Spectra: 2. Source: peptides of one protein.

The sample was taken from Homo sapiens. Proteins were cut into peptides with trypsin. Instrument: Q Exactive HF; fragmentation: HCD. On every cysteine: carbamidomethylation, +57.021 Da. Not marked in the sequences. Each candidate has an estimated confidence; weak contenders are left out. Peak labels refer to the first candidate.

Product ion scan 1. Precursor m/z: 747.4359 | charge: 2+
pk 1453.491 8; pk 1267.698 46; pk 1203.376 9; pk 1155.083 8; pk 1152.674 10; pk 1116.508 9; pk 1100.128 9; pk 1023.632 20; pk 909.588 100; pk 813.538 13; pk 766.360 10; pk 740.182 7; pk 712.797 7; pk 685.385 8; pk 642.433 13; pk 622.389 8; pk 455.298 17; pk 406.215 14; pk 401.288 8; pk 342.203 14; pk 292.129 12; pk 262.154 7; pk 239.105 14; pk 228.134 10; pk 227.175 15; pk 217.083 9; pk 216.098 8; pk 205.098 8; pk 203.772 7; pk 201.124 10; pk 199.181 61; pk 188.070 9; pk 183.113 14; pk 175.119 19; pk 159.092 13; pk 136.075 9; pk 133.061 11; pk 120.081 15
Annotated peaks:
175.119	y1+
199.181	a2+
227.175	b2+
342.203	b3+
401.288	y3+
455.298	y8++
622.389	int(PGLQLI)
642.433	y5+
909.588	y8+
1023.632	y9+
1152.674	y10+
1267.698	y11+
Top candidate: LIDENPGLQLIIR (confidence 0.99)

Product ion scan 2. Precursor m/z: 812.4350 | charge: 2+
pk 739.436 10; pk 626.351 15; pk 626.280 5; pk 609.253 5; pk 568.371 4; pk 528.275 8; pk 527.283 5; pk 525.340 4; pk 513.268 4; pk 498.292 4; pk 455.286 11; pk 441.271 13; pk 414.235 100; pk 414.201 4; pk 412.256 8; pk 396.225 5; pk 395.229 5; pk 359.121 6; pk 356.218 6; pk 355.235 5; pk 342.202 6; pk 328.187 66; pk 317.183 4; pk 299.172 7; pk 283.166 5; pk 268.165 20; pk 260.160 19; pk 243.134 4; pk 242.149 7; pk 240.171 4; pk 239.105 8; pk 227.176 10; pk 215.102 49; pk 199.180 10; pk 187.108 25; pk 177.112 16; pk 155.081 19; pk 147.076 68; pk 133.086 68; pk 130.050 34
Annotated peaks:
130.050	y1-NH3+
147.076	y1+
155.081	int(PG)
187.108	a2+
199.180	int(LI-CO)
215.102	b2+
227.176	int(LI)
242.149	y2-H2O+
243.134	y2-NH3+
260.160	y2+
268.165	int(PGL)
299.172	y3-H2O+
317.183	y3+
328.187	b3+
342.202	int(LID)
355.235	int(LIQ)
359.121	int(DEN)
396.225	y4-H2O+
412.256	int(LIQG)
414.235	y4+
441.271	b4+
528.275	y5+
626.351	b6+
739.436	b7+
Top candidate: DVLIQGLIDENPGLQ (confidence 0.99)

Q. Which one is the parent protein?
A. DNA-dependent protein kinase catalytic subunit (PRKDC, P78527).